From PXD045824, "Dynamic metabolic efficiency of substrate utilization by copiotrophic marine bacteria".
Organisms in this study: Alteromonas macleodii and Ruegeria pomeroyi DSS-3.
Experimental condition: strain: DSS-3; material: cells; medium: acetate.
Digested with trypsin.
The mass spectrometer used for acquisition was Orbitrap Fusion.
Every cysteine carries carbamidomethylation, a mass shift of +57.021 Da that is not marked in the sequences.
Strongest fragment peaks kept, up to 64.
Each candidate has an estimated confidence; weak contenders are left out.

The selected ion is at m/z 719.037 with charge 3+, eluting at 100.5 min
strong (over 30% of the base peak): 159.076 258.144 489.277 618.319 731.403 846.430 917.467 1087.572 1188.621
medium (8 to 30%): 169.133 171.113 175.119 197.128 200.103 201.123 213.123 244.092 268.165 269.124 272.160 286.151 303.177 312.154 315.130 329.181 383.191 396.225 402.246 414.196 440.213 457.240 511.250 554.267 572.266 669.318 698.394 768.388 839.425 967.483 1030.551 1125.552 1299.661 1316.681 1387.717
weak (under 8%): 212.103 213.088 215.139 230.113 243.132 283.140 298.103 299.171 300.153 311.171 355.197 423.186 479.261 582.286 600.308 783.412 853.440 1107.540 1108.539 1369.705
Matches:
  SAVAQDPVAQTGLADLESVQR | 99%
Molecular formula: C90H151N27O34; Matched intensity: 90%; Cleavages seen: 19 of 20; Source protein: Type I secretion system ATPase (SPO3728, Q5LM36); Residues: 109-129; Species: Ruegeria pomeroyi; Order taken from the database: S1-A2
Annotation: {"b2": 159.076, "int PV-CO": 169.133, "int AV": 171.113, "y1": 175.119, "int PV": 197.128, "int AQ": 200.103, "int QT-H2O": 212.103, "int DP": 213.088, "int LE-CO": 215.139, "int QT": 230.113, "int LE": 243.132, "int QD": 244.092, "b3": 258.144, "int PVA": 268.165, "int TGL": 272.160, "y2-NH3": 286.151, "int VAQ": 299.171, "int LAD": 300.153, "y2": 303.177, "b4-H2O": 311.171, "int DPV": 312.154, "int AQD": 315.130, "b4": 329.181, "int DPVA": 383.191, "int PVAQ": 396.225, "y3": 402.246, "int VAQD": 414.196, "b5-NH3": 440.213, "b5": 457.240, "y4": 489.277, "b6": 572.266, "y5-H2O": 600.308, "y5": 618.319, "b7": 669.318, "y6": 731.403, "b8": 768.388, "y15-H2O(2+)": 783.412, "b9": 839.425, "y7": 846.430, "y8": 917.467, "b10": 967.483, "y9": 1030.551, "y10": 1087.572, "b12-H2O": 1107.540, "b12-H2O M+1": 1108.539, "b12": 1125.552, "y11": 1188.621, "y12-NH3": 1299.661, "y12": 1316.681, "y13-H2O": 1369.705, "y13": 1387.717}